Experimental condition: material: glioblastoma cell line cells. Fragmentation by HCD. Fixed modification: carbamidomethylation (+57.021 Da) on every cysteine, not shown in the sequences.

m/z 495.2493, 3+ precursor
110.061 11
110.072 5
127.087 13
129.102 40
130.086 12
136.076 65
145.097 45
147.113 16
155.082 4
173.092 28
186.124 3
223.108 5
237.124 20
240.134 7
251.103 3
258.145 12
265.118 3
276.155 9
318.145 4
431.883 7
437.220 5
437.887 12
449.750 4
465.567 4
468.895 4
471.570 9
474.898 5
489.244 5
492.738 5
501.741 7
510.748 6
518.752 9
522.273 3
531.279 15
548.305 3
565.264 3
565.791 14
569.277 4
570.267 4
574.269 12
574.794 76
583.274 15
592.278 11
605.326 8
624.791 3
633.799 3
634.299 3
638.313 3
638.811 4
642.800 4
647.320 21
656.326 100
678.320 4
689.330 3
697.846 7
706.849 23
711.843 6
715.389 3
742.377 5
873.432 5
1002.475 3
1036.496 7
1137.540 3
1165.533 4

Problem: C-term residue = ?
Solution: Lysine [K].

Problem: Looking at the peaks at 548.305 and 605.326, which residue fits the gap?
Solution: Subtraction gives 57.021, which matches the residue mass of glycine (G) (57.021).

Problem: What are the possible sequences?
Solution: ATYSYRHGSGKEK
Estimated confidence: 99%
Close rivals: none close

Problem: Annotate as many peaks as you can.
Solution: 656.326 is y_11++, 574.794 is y_10++, 136.076 is imm. Y, 145.097 is a_2+, 129.102 is y_1-H2O+, 173.092 is b_2+, 706.849 is y_12++, 647.320 is y_11-H2O++, 237.124 is TY-CO internal, 147.113 is y_1+, 531.279 is y_9++, 565.791 is y_10-H2O++, 130.086 is y_1-NH3+, 437.887 is y_11+++, 258.145 is y_2-H2O+, 471.570 is y_12+++, 276.155 is y_2+, 605.326 is y_6+, 697.846 is y_12-H2O++, 110.072 is imm. H, 489.244 is prec-H2O+++, 223.108 is YS-CO internal, 570.267 is YSYR internal, 318.145 is b_3-H2O+, 155.082 is b_2-H2O+, 449.750 is y_8++, 522.273 is y_9-H2O++, 548.305 is y_5+, 186.124 is GK internal, 265.118 is TY internal, 251.103 is YS internal